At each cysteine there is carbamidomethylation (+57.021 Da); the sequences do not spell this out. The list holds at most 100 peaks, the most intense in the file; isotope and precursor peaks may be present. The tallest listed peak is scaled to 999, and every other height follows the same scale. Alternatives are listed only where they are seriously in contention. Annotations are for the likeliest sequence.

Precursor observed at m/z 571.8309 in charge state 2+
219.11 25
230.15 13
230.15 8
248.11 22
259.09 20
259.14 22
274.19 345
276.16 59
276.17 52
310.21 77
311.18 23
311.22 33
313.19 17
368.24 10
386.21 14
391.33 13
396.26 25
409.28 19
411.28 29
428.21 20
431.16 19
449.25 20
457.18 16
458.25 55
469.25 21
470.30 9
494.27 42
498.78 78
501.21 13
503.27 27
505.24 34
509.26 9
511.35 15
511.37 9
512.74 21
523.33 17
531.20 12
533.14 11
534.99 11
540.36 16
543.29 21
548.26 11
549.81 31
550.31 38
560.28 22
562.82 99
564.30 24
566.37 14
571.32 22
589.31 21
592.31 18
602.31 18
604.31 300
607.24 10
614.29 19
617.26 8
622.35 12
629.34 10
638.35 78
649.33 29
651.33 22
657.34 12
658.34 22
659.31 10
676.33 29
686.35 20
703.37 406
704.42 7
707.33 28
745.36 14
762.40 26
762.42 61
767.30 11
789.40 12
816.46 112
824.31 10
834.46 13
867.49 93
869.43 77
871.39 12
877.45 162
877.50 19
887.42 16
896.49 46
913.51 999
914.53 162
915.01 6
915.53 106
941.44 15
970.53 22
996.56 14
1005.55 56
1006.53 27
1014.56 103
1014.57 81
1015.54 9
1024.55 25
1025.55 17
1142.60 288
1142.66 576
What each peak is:
* 276.17 = y2
* 505.24 = y4
* 604.31 = y5
* 703.37 = y6
* 816.46 = y7
* 913.51 = y8
* 1014.56 = y9
* 230.15 = b2
* 867.49 = b8
* 259.14 = y2-NH3
* 686.35 = y6-NH3
* 896.49 = y8-NH3
* 996.56 = y9-H2O
* 498.78 = y9-H2O++
* 562.82 = precursor-H2O++
* 1142.66 = precursor
* 409.28 = internal-PIVV
* 428.21 = internal-VVND
* 523.33 = internal-PIVVN
* 638.35 = internal-PIVVND
Top hit: KTPIVVNDTR
Confidence: near certain
Modified residues: none | Chemical formula: C49H87N15O16 | Error: +1.5 ppm | Source protein: enoyl-CoA hydratase (fadB, Q578S1) | Observed mass: 1141.647 Da | Order not shown by the fragments: N7-D8, T9-R10
Another precursor seems to contribute: HKDIYPDVR [z=2] - y2 274.19, b4 494.27, y5 649.33, y6 762.42, y7 877.45

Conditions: The sample comes from Brucella abortus. The study characterises Mpc, a lipid transport complex with homology to the Mla and Pqi systems, in Brucella abortus, looking at its roles in envelope stress tolerance, macrophage survival and outer membrane vesicle lipid composition. This proteomics dataset is a Strep-tag pull-down of MpcA from a strain carrying chromosomal MpcA-StrepTag, used to identify its interaction partners. Sample conditions: material: cell lysate; extract: Strep-tag affinity pull-down of MpcA (MagStrep XT beads). The protease used was trypsin. What were the spectra measured on? timsTOF Pro.